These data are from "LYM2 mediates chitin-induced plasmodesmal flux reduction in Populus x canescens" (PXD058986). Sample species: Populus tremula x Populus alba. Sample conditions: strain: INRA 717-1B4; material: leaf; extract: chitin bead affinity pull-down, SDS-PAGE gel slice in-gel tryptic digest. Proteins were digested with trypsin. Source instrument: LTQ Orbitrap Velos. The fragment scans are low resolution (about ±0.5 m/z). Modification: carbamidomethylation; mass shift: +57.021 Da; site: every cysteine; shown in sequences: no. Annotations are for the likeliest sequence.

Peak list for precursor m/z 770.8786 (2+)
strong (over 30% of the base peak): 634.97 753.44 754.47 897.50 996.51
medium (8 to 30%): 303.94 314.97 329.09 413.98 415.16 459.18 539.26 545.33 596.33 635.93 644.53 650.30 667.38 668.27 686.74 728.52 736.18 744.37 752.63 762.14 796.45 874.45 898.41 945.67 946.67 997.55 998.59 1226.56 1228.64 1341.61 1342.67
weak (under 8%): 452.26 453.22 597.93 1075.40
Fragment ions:
m/z 452.26: y(4)+
m/z 539.26: y(5)+
m/z 596.33: y(6)+
m/z 667.38: y(7)+
m/z 796.45: y(8)+
m/z 897.50: y(9)+
m/z 996.51: y(10)+
m/z 1226.56: y(12)+
m/z 1341.61: y(13)+
m/z 545.33: b(5)+
m/z 644.53: b(6)+
m/z 874.45: b(8)+
m/z 650.30: y(7)-NH3+
m/z 762.14: precursor-H2O++
m/z 898.41: y(9)+ isotope
m/z 997.55: y(10)+ isotope
m/z 1342.67: y(13)+ isotope
ID: AKDTEVTEAGSFSAK (near certain, 99%)
Formula: C65H105N17O26
Matched intensity: 43%
Backbone bonds with an ion: 9 of 14
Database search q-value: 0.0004
Protein: Putative aquaporin PIP2-5 (D5086_0000011660, A0A4U5R6P8)
Neutral mass: 1539.743 Da